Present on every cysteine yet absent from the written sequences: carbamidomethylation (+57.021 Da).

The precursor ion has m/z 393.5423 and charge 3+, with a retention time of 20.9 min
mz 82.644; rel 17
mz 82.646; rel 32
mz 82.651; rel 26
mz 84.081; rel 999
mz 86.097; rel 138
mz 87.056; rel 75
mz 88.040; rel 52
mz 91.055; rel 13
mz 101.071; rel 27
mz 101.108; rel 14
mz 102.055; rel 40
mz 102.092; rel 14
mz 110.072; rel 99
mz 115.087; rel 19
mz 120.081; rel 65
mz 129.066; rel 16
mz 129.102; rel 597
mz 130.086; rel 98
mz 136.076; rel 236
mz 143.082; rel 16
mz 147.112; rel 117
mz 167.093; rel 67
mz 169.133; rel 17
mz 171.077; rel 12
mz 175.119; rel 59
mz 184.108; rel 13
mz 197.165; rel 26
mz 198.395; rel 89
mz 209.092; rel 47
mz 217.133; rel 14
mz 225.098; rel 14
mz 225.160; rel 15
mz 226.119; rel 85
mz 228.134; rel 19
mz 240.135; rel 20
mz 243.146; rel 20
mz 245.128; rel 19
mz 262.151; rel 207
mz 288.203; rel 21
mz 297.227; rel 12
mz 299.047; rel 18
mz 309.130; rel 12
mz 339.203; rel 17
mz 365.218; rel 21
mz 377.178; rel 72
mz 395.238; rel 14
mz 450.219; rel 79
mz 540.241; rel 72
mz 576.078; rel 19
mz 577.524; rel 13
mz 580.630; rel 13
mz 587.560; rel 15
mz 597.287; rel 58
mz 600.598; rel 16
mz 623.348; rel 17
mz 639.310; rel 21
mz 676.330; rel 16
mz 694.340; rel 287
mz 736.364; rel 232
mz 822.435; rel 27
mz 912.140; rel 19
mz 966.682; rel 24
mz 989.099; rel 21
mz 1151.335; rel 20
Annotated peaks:
84.081: K-NH3 immonium
87.056: a1+
88.040: D immonium
101.108: K immonium
136.076: Y immonium
175.119: y1+
245.128: y2-NH3+
262.151: y2+
377.178: y3+
540.241: y4+
639.310: y5+
736.364: y6+
Best candidate: NTVKPVYDSR [99%]
Modifications: none | Molecular formula: C51H83N15O17 | Calculated monoisotopic mass: 1177.6091 Da | Precursor error: -3.4 ppm | Intensity explained: 45% | Backbone bonds with an ion: 6 of 9 | Neutral mass: 1177.605 Da | Order taken from the database: N1-K4
Likely also present: KLNKPFSSEK, 3+, precursor 393.22. Ions: y1+ 147.112, y4+ 450.219, y5+ 597.287, y6+ 694.340, y7+ 822.435

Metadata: In terms of species, the sample is from Schistosoma mansoni. The sample: material: esophageal fragment; time: adult, 45 days after mouse infection. Peptides were generated by digestion with trypsin.